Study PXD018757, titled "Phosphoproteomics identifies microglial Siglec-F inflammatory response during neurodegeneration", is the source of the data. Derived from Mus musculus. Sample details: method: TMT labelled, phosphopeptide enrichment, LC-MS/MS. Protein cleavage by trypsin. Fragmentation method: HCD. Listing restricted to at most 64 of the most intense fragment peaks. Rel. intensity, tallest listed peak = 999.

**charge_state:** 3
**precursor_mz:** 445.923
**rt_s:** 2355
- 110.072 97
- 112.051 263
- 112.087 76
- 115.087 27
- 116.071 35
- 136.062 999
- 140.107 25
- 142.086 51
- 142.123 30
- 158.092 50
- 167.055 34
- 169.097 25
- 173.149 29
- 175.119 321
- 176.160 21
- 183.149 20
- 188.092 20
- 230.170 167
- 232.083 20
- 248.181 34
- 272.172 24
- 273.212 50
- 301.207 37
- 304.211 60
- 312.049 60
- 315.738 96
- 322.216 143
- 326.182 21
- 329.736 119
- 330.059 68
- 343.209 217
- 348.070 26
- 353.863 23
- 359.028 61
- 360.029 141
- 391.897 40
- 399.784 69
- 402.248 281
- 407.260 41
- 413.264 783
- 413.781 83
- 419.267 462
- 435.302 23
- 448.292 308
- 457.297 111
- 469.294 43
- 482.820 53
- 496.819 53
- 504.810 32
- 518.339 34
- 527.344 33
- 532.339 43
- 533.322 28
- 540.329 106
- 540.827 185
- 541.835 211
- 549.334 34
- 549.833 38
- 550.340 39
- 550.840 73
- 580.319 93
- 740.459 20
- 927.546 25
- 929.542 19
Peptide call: (tmt)-AK(tmt)PAS(ph)PAR, 99%
Mods: a TMT 6/10/11-plex tag on the N-terminus, a TMT 6/10/11-plex tag on K2 and phosphorylation on S5; Monoisotopic mass: 1334.7477 Da; Explained intensity: 36%; Backbone bonds with an ion: 5 of 7; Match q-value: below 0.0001; Source protein: Microtubule-associated protein 1A (Map1a, Q9QYR6); Protein's organism: Mus musculus; Measured neutral mass: 1334.747 Da
Labelled peaks: 112.087 [imm. R-NH3], 158.092 [y1-NH3+], 175.119 [y1+], 230.170 [whole tag], 273.212 [a1+], 301.207 [b1+], 326.182 [y3-NH3+], 329.736 [b2++], 343.209 [y3+], 413.264 [precursor-H3PO4+++], 413.781 [b4++], 448.292 [b5-H3PO4++], 469.294 [y7-H3PO4++], 496.819 [b6-H3PO4++], 532.339 [b7-H3PO4++], 580.319 [y6-H3PO4+]